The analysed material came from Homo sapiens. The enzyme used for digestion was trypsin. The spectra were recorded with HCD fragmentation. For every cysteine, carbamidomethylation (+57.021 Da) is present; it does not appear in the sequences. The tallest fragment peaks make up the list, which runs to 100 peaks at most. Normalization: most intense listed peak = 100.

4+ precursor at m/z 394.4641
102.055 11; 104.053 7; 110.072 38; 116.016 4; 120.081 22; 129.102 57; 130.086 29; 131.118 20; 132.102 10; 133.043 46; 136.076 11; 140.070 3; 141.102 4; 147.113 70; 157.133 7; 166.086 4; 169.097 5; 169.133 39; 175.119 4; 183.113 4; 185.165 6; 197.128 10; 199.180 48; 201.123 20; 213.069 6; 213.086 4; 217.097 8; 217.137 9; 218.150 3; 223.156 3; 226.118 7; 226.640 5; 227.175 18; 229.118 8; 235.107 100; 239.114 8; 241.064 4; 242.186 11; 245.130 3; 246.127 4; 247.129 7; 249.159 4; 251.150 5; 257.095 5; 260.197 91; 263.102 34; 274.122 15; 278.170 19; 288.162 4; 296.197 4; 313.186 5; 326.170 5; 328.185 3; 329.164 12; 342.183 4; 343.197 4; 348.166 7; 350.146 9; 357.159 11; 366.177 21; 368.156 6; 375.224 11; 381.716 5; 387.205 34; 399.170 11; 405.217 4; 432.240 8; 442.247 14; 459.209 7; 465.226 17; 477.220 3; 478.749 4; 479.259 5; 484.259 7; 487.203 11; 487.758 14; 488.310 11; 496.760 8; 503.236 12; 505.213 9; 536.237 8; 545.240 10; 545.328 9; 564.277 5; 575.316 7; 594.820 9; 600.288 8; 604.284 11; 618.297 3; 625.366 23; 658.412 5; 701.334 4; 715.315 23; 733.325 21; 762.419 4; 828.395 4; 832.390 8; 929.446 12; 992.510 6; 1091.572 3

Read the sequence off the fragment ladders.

With m/z 394.4641 and charge 4+, the precursor has a neutral mass of 1573.827 Da.

Take water plus a proton (19.018) as the start and read the y series from the C-terminus:
y1 147.113: +128.095 = K
y2 260.197: +113.084 = L/I
y3 375.224: +115.027 = D
y4 488.310: +113.086 = L/I
y5 625.366: +137.056 = H
y6 762.419: +137.053 = H
y8 992.510: +230.091 = a gap consistent with E + T, or M + V
y9 1091.572: +99.062 = V
Intact peptide (MH+) less the final y ion: 483.26 = a gap of unknown composition

b ladder from the N-terminus, baseline proton = 1.007:
b2 227.175: +226.168 = maybe L/I + L/I
b3 387.205: +160.030 = C(+57.02)
b4 484.259: +97.054 = P

From these steps alone: <226.168>CPV<230.091>HHLDLK. I and L are not distinguished.

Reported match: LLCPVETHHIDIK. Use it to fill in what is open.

LL accounts for the 226.168 gap (calc. 226.168).
ET accounts for the 230.091 gap (calc. 230.090).
Total: 1573.829 Da calculated, 1573.827 Da from the precursor.

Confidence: very high, 99%
Fragment matches:
m/z 102.055: imm. E
m/z 110.072: imm. H
m/z 129.102: y1-H2O
m/z 130.086: y1-NH3
m/z 133.043: imm. C(cam)
m/z 147.113: y1
m/z 199.180: a2
m/z 227.175: b2
m/z 242.186: y2-H2O
m/z 260.197: y2
m/z 313.186: y5²⁺
m/z 326.170: int(PVE)
m/z 350.146: int(ETH-H2O)
m/z 357.159: int(CPV)
m/z 366.177: int(HID)
m/z 368.156: int(ETH)
m/z 375.224: y3
m/z 381.716: y6²⁺
m/z 387.205: b3
m/z 432.240: y7²⁺
m/z 479.259: int(HIDI)
m/z 484.259: b4
m/z 487.758: y8-H2O²⁺
m/z 488.310: y4
m/z 496.760: y8²⁺
m/z 503.236: int(HHID)
m/z 505.213: int(ETHH)
m/z 564.277: int(PVETH)
m/z 594.820: y10²⁺
m/z 625.366: y5
m/z 701.334: int(PVETHH)
m/z 762.419: y6
m/z 992.510: y8
m/z 1091.572: y9